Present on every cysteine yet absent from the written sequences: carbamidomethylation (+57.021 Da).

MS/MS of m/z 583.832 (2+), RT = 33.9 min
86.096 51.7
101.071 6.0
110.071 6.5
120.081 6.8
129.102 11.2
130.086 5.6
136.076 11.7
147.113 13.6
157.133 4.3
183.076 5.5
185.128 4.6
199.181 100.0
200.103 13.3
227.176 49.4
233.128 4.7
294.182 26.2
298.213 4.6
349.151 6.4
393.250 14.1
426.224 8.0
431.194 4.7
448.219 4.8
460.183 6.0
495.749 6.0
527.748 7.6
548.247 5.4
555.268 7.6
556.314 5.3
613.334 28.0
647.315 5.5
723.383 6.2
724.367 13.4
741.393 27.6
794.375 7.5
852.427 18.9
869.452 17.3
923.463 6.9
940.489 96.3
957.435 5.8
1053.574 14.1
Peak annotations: 147.11 (y1+ +K), 294.18 (y2+ +F), 393.25 (y3+ +V), 556.31 (y4+ +Y), 613.33 (y5+ +G), 741.39 (y6+ +Q), 869.45 (y7+ +Q), 940.49 (y8+ +A), 1053.57 (y9+ +L), 227.18 (b2+ +LL), 298.21 (b3+ +A), 129.10 (y1-H2O+), 130.09 (y1-NH3+), 724.37 (y6-NH3+), 852.43 (y7-NH3+), 923.46 (y8-NH3+), 199.18 (a2+), 157.13 (internal LA-CO), 185.13 (internal LA), 200.10 (internal AQ), 349.15 (internal QGY), 448.22 (internal QGYV), 86.10 (immonium L/I), 101.07 (immonium Q), 120.08 (immonium F), 136.08 (immonium Y)
Peptide: LLAQQGYVFK
Confidence in the match: 99%
Elemental formula: C56H87N13O14
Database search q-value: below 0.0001
Residues whose order the peaks leave open: none

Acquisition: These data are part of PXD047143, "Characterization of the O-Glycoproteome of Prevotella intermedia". The sample originates from Prevotella intermedia ATCC 25611 = DSM 20706. Cells lysed and fractionated; SDS-PAGE into 12 gel segments, in-gel trypsin digestion; Dionex UHPLC with Orbitrap Fusion Lumos, FAIMS, HCD/CID/ETD/EThcD. Conditions of this sample: strain: ATCC 25611. Protease used: trypsin. Tandem mass spectra were obtained on Orbitrap Fusion Lumos.